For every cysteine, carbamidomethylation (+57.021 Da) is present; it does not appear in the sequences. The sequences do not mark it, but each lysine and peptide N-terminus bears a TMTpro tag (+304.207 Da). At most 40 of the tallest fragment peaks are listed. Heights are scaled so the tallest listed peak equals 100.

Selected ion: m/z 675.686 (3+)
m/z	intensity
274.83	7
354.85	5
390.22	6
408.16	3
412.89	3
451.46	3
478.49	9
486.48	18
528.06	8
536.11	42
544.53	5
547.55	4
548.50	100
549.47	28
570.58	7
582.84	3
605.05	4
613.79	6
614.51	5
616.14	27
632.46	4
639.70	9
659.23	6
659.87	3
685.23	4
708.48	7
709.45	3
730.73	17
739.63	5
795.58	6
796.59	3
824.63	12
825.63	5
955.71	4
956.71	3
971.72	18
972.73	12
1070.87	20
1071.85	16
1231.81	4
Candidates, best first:
* ENYLFVCSCPK 99%
Formula: C78[13C]14H143N17[15N]4O25S2
Intensity explained: 73%
Cleavages seen: 6 of 10
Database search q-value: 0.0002
Source protein: Protein-lysine N-trimethyltransferase SMYD5 (SMYD5, Q6GMV2)
Position in protein: 370-380
Protein's organism: Homo sapiens
Precursor neutral mass: 2024.036 Da
Peak assignments: y3^2 at 354.85, y1 at 451.46, y5^2 at 478.49, b5^2 at 486.48, y6^2 at 528.06, b6^2 at 536.11, y2 or b2 at 548.50, b7^2 at 616.14, y3 at 708.48, y3 isotope at 709.45, b9-H2O^2 or y9-H2O^2 at 730.73, y4 at 795.58, b4 at 824.63, b4 isotope at 825.63, y5 at 955.71, y5 isotope at 956.71, b5 at 971.72, b5 isotope at 972.73, b6 at 1070.87, b6 isotope at 1071.85

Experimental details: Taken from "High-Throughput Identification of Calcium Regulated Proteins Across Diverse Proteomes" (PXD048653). This sample is of Homo sapiens origin. Sample details: strain: HEK293T; material: cell lysate, soluble fraction after heating; treatment: thermal gradient 42-62 °C (PISA). Protease for the digest: trypsin. Instrument: Orbitrap Eclipse (fragmentation by CID). Low-resolution MS/MS; allow 0.5 m/z on fragment masses.